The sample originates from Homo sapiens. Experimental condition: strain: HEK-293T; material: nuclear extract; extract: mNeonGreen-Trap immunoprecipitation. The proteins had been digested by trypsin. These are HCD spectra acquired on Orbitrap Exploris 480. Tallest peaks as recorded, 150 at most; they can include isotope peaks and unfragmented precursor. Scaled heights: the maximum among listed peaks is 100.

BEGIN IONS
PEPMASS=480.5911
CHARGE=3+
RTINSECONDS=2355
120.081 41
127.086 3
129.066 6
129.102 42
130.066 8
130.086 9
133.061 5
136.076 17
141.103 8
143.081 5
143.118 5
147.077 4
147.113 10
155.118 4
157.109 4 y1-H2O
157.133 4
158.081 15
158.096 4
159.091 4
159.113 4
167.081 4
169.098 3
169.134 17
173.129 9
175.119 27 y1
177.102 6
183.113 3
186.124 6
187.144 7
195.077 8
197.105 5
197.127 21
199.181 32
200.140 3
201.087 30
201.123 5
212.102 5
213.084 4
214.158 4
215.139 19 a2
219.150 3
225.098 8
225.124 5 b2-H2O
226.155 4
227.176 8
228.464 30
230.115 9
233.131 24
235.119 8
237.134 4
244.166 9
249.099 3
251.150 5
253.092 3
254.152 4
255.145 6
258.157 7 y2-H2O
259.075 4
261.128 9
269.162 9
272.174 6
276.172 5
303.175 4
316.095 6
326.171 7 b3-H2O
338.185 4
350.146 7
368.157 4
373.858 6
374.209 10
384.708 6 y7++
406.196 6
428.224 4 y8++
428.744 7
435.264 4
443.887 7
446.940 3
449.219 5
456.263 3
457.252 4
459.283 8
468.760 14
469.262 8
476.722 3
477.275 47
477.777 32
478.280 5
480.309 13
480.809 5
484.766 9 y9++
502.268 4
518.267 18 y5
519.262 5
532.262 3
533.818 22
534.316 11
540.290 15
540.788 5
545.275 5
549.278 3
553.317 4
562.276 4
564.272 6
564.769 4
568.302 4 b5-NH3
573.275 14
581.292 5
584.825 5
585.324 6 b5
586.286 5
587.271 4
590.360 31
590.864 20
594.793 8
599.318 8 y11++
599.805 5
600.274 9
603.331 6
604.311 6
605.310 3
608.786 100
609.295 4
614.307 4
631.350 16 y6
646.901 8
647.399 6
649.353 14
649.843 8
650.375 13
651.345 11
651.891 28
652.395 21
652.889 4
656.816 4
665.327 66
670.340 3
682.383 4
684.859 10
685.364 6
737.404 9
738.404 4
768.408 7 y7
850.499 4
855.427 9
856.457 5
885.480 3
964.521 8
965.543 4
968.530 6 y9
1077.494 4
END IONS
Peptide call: EITQLSHLGQGTR (0.90)
Formula: C60H102N20O21 | Matched intensity: 10% | Protein match: Non-receptor tyrosine-protein kinase TYK2 (TYK2, P29597) | Protein positions: 588-600 | Organism: Homo sapiens | Stretches of unproven order: E1-I2, T3-Q4, G9-T12